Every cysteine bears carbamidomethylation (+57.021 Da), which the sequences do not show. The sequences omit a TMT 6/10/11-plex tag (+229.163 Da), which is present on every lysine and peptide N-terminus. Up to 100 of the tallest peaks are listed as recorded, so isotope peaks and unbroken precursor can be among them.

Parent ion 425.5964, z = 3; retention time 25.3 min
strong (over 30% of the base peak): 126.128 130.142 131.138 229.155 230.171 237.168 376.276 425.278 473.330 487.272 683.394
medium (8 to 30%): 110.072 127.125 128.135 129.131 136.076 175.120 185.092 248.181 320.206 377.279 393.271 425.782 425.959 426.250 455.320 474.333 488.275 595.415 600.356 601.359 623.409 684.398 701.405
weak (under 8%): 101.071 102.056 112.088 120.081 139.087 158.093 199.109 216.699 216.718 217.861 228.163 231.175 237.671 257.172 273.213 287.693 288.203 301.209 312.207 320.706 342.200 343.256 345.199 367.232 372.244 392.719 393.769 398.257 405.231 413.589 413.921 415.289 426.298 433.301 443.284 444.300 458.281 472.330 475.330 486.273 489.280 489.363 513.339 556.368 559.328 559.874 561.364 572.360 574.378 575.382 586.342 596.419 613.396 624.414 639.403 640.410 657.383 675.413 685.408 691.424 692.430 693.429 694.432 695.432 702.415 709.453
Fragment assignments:
376.28	y1 +K
473.33	y2 +P
237.17	y2^2+
574.38	y3 +T
287.69	y3^2+
301.21	b1 +A
372.24	b2 +A
487.27	b3 +D
600.36	b4 +I
701.41	b5 +T
455.32	y2-18
556.37	y3-18
683.39	b5-18
273.21	a1
572.36	a4
199.11	int(TP)
230.17	tag ion
126.13	reporter ion
127.13	reporter ion
128.14	reporter ion
129.13	reporter ion
130.14	reporter ion
131.14	reporter ion
231.18	tag ion iso1
237.67	y2^2+ iso1
377.28	y1 iso1
474.33	y2 iso1
488.28	b3 iso1
489.28	b3 iso2
575.38	y3 iso1
601.36	b4 iso1
684.40	b5-18 iso1
ID: AADITTPK
Match confidence: confident
Formula: C51[13C]8H101N11[15N]2O17 | Calculated monoisotopic mass: 1273.7647 Da | Protein's organism: Rattus norvegicus | Neutral mass: 1273.767 Da | Order not shown by the fragments: none

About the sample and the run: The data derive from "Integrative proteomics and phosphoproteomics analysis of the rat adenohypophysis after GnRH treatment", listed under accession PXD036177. The sample comes from Rattus norvegicus. Conditions of this sample: material: adenohypophysis; multiplexed conditions: negative control and GnRH (gonadorelin) treated. Protease used: trypsin. For these measurements the instrument was Q Exactive HF and fragmentation was done by HCD.